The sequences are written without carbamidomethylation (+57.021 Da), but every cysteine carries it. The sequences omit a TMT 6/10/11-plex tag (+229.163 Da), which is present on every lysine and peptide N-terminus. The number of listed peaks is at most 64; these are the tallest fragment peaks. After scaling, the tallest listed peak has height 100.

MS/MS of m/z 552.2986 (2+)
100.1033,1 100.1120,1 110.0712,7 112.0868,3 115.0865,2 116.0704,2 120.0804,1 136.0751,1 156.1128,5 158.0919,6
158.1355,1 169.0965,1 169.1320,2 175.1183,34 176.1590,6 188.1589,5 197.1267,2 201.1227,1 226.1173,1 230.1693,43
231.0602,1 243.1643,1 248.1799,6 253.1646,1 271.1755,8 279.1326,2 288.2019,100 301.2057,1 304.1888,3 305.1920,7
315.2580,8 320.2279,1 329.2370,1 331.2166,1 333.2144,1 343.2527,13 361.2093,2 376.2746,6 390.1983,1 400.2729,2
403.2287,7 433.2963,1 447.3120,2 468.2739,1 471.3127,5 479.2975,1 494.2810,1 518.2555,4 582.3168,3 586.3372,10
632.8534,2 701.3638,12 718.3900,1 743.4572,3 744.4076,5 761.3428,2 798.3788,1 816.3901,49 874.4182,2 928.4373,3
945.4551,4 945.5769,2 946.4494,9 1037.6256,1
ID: LQDDDIR, 95%
PTMs: only the fixed ones | Formula: C43[13C]4H79N12[15N]O17 | Calculated mass: 1102.5821 Da | Mass error: +0.5 ppm | Intensity explained: 72% | Protein: Peptidase metallopeptidase domain-containing protein (NEMVEDRAFT_v1g82725, A7RIQ1) | Protein positions: 209-215 | Organism: Nematostella vectensis | Measured neutral mass: 1102.583 Da | Order taken from the database: none
Annotation:
112.0868  immonium R-17
158.0919  y1-17
175.1183  y1
230.1693  cleaved tag
231.0602  internal-DD
271.1755  y2-17
288.2019  y2
315.2580  a1
343.2527  b1
403.2287  y3
471.3127  b2
518.2555  y4
586.3372  b3
701.3638  b4
761.3428  y6
798.3788  b5-18
816.3901  b5

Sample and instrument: This sample is of Nematostella vectensis origin. Experimental condition: material: decellularized mesoglea (extracellular matrix). The enzyme used for digestion was trypsin. Acquired on Q Exactive.